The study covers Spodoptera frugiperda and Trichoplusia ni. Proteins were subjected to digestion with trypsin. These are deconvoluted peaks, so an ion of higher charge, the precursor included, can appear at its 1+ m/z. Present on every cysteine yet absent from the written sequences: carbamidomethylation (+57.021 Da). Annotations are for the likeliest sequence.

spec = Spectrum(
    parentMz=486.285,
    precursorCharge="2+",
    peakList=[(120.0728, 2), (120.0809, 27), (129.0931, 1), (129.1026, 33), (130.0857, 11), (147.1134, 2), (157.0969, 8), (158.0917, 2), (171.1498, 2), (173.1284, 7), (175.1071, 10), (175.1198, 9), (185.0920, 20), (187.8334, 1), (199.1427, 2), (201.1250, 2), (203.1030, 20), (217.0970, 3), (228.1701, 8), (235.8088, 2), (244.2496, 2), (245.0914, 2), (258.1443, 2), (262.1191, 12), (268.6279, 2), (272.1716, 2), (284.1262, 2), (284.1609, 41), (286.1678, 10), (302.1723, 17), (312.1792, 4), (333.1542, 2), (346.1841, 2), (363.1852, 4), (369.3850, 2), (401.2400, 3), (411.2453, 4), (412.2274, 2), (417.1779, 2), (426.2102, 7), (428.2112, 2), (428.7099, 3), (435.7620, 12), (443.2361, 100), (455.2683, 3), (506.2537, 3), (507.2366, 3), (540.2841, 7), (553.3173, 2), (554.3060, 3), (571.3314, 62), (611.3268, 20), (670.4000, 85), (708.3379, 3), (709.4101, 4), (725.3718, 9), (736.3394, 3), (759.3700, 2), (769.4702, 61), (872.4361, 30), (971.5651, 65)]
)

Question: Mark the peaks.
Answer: 158.0917: y1-NH3, 171.1498: internal-VV-CO, 173.1284: internal-TV-CO, 175.1071: a2, 175.1198: y1, 185.0920: b2-H2O, 199.1427: internal-VV, 201.1250: internal-TV, 203.1030: b2, 228.1701: internal-VK, 284.1609: b3-H2O, 286.1678: y5++, 302.1723: b3, 346.1841: y3, 401.2400: b4, 426.2102: y4-NH3, 435.7620: y8++, 443.2361: y4, 554.3060: y5-NH3, 571.3314: y5, 670.4000: y6, 769.4702: y7, 971.5651: p

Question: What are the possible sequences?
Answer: TTVVKPGNR (0.99)

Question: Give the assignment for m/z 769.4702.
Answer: At m/z 769.4702 the ion is y7, which denotes the last 7 residues (VVKPGNR), charge 1+.